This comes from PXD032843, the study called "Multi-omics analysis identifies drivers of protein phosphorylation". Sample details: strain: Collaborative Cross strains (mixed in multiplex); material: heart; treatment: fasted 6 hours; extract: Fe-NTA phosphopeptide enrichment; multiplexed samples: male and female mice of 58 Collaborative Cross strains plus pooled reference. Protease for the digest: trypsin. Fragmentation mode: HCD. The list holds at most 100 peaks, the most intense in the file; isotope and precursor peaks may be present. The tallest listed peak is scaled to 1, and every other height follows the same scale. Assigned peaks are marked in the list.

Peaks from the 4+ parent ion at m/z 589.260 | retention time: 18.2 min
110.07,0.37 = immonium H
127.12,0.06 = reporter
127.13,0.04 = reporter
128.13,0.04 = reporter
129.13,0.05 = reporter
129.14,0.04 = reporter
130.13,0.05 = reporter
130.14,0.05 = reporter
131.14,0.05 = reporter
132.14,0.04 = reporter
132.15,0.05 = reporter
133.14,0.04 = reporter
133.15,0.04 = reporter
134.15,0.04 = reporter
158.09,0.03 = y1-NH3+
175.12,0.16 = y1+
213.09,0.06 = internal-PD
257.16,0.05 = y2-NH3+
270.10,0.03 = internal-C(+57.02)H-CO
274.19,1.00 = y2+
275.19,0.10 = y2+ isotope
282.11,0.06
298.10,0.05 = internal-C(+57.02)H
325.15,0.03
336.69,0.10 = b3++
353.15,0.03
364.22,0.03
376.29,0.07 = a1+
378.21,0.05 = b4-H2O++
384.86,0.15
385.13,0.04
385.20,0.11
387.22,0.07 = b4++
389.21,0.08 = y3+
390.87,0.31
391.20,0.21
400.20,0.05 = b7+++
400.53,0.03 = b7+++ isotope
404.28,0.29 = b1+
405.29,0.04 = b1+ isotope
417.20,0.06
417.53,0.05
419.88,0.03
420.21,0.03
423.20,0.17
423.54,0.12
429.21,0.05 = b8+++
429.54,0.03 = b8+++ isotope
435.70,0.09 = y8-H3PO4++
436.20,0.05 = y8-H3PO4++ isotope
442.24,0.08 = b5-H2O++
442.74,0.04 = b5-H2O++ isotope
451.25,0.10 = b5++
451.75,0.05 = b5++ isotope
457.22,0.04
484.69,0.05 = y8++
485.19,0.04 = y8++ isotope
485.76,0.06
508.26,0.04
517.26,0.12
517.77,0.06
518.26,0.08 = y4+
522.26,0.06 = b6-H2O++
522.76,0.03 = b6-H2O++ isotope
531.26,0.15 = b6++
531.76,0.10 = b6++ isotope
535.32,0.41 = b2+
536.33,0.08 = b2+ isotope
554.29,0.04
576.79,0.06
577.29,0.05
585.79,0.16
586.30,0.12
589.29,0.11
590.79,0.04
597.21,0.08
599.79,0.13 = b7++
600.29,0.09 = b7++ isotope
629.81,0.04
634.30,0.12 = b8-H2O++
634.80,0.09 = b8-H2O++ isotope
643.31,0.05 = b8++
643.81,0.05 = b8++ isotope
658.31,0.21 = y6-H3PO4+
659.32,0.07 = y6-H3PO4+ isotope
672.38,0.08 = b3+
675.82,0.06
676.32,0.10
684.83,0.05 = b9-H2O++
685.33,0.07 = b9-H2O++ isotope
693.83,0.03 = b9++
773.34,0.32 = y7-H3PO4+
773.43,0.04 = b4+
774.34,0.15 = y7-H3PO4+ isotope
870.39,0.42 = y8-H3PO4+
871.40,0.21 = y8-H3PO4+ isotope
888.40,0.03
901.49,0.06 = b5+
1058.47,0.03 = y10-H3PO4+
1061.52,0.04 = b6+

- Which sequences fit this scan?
  (+304.21)-VMHTQC(+57.02)HSTPDS(+79.97)AEDVR
P(correct): 99%

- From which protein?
  Alpha-2-HS-glycoprotein (Ahsg, P29699), residues 127 to 143.